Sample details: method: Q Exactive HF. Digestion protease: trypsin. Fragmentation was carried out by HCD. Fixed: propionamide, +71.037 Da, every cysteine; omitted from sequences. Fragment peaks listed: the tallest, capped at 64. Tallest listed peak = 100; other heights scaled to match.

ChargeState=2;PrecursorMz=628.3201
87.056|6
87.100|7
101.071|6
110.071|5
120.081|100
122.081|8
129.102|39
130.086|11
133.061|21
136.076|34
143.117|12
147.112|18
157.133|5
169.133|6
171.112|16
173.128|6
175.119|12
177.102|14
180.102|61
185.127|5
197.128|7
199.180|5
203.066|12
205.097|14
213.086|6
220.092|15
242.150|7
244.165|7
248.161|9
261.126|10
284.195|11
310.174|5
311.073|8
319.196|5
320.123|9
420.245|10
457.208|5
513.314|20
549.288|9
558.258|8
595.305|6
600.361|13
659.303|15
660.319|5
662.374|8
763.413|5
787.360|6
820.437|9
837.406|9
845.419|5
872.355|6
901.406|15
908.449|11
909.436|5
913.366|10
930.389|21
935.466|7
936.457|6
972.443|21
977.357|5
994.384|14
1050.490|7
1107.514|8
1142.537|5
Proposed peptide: IGIANQTTM[+15.9949]YK
Match probability: 0.99
Lower-ranked matches: none
Theoretical neutral mass: 1254.6278 Da | Precursor error: -1.7 ppm | Cleavages seen: 10 of 10 | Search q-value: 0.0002 | Source protein: 4-hydroxy-3-methylbut-2-enyl diphosphate reductase (PANT1444_LOCUS14359, A0A7S0HRA5) | Protein positions: 305-315
Fragment assignments: 147.112 = y1 +K; 310.174 = y2 +Y; 457.208 = y3 +M[+15.9949]; 558.258 = y4 +T; 659.303 = y5 +T; 787.360 = y6 +Q; 901.406 = y7 +N; 972.443 = y8 +A; 1142.537 = y10 +GI; 171.112 = b2 +IG; 284.195 = b3 +I; 129.102 = y1-H2O; 130.086 = y1-NH3; 595.305 = y5-CH4SO; 837.406 = y7-CH4SO; 143.117 = a2; 242.150 = internal GIA; 87.056 = immonium N; 101.071 = immonium Q; 136.076 = immonium Y